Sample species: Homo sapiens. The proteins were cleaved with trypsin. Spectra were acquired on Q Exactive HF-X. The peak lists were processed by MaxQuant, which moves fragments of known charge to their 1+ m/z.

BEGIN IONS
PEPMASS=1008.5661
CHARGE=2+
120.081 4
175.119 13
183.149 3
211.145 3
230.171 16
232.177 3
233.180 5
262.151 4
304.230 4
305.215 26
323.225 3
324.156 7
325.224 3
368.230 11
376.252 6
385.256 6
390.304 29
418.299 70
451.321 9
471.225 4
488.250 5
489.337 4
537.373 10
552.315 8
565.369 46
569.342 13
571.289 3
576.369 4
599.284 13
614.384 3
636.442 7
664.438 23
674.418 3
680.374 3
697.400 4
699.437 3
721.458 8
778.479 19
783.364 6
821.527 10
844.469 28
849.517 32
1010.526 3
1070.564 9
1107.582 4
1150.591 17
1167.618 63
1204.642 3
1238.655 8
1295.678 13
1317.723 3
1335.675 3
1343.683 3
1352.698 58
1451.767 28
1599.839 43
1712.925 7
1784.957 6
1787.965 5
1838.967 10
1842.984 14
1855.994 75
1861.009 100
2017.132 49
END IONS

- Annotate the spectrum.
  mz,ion
120.081,imm(F)
175.119,y1
183.149,PL-CO internal
211.145,PL internal
305.215,intact tag
324.156,PPE internal
368.230,y3-NH3
385.256,y3
390.304,a1
418.299,b1
471.225,PPEF internal
537.373,a2
552.315,y5-NH3
565.369,b2
569.342,y5
599.284,PPEFQ internal
636.442,a3
664.438,b3
680.374,y6-NH3
697.400,y6
721.458,b4
778.479,b5
821.527,a6
844.469,y7
849.517,b6
1070.564,y9
1150.591,y10-NH3
1167.618,y10
1238.655,y11
1295.678,y12
1335.675,y13-NH3
1352.698,y13
1451.767,y14

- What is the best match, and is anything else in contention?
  {"[+304.2071]-LFVGGAPPEFQPSPLR": "99%"}